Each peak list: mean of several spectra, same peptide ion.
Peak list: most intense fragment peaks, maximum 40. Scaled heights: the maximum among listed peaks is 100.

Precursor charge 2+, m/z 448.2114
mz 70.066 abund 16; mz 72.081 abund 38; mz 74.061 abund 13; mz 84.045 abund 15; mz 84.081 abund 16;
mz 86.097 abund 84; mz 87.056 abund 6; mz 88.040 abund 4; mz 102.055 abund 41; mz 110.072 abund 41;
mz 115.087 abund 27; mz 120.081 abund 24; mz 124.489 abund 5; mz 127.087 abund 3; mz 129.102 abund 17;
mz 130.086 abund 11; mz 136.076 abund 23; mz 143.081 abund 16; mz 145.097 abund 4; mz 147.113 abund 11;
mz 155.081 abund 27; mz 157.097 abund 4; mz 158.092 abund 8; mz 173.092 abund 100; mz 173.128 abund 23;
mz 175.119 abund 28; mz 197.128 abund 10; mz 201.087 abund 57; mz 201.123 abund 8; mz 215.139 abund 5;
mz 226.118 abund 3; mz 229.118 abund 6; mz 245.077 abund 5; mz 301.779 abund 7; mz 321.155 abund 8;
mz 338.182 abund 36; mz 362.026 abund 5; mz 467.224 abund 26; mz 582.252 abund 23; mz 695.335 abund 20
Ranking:
  AELDEYR - very strong
Formula: C38H58N10O15
Calculated monoisotopic mass: 894.4083 Da
Cleavages seen: 5 of 6
From protein: Z-ring associated protein G (zapG, P0ADW3)
Residues: 43-49
Protein's organism: Escherichia coli
Fragment matches:
m/z 173.092: a_2
m/z 86.097: immonium L/I
m/z 201.087: b_2
m/z 102.055: immonium E
m/z 338.182: y_2
m/z 175.119: y_1
m/z 467.224: y_3
m/z 136.076: immonium Y
m/z 582.252: y_4
m/z 695.335: y_5
m/z 84.045: immonium E-H2O
m/z 158.092: y_1-NH3
m/z 201.123: internal-LD-CO
m/z 321.155: y_2-NH3
m/z 229.118: internal-LD
m/z 245.077: internal-DE
m/z 88.040: immonium D

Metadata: Species sampled: Escherichia coli. Precursor fragmentation: HCD.